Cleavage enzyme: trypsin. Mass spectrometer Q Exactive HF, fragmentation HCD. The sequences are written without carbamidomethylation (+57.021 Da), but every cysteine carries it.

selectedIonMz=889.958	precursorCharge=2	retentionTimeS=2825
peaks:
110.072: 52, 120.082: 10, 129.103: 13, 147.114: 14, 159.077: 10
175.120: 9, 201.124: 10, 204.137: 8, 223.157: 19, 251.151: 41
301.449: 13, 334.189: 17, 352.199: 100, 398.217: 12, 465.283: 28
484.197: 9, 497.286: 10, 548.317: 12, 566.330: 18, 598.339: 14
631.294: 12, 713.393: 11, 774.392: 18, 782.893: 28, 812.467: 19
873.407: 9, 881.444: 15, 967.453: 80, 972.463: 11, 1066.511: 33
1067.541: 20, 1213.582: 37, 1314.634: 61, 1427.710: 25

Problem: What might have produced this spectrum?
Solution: TIHLTFVPDEEVGGHK (confident, 99%)

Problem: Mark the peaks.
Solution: 110.072 (H immonium); 120.082 (F immonium); 129.103 (y1-H2O); 147.114 (y1); 223.157 (int(IH-CO)); 251.151 (int(IH)); 334.189 (b3-H2O); 352.199 (b3); 398.217 (y4); 465.283 (b4); 497.286 (y5); 548.317 (b5-H2O); 566.330 (b5); 713.393 (b6); 774.392 (y14-NH3++); 782.893 (y14++); 812.467 (b7); 881.444 (prec-NH3++); 967.453 (y9); 1066.511 (y10); 1213.582 (y11); 1314.634 (y12); 1427.710 (y13)

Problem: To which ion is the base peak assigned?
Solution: m/z 352.199 corresponds to b3, i.e. the first 3 residues (TIH), charge 1+.

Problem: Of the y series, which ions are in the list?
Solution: y1, y4, y5, y9, y10, y11, y12, y13 and y14.

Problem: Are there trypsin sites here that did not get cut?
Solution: None were missed.